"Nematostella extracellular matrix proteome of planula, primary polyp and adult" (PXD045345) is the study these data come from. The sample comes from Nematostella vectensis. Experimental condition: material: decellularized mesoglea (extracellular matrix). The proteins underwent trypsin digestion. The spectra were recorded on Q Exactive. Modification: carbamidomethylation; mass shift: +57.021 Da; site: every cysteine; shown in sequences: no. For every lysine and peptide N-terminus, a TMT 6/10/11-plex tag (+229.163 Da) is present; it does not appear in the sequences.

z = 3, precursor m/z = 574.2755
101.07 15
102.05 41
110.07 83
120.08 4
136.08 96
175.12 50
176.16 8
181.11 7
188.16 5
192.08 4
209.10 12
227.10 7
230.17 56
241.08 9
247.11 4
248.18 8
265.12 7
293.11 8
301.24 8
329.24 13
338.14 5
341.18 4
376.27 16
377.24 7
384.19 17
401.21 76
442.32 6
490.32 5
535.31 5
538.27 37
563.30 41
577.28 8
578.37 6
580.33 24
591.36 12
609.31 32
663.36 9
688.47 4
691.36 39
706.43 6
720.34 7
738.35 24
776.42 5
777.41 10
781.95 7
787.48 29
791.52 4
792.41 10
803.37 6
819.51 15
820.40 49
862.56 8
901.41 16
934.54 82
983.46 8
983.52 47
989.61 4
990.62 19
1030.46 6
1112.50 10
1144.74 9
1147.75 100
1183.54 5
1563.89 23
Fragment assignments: Imm-Y (136.08) | Imm-H (110.07) | y3 (401.21) | whole tag (230.17) | y1 (175.12) | b5 (820.40) | Imm-E (102.05) | b3 (563.30) | b4 (691.36) | y4 (538.27) | y5 (609.31) | y6 (738.35) | y3-NH3 (384.19) | y7 (901.41) | Imm-Q (101.07) | internal-AH (209.10) | b7 (1112.50) | a5 (792.41) | a4 (663.36) | b6 (983.46) | internal-EY (293.11) | internal-EY-CO (265.12) | y6-H2O (720.34) | internal-AH-CO (181.11) | b1 (377.24) | internal-PE (227.10) | y8 (1030.46) | b5-NH3 (803.37) | a3 (535.31) | internal-EAH (338.14) | b8 (1183.54) | Imm-F (120.08)
Proposed peptide: FDAQEYEAHPER
P(correct): 99%
Formula: C73[13C]4H110N19[15N]O25
Calculated mass: 1719.8056 Da
Mass error: -0.5 ppm
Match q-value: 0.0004
From protein: Uncharacterized protein (NEMVEDRAFT_v1g235305, A7SDG1)
Organism: Nematostella vectensis
Order not fixed by the main ion series: D2-A3, P10-E11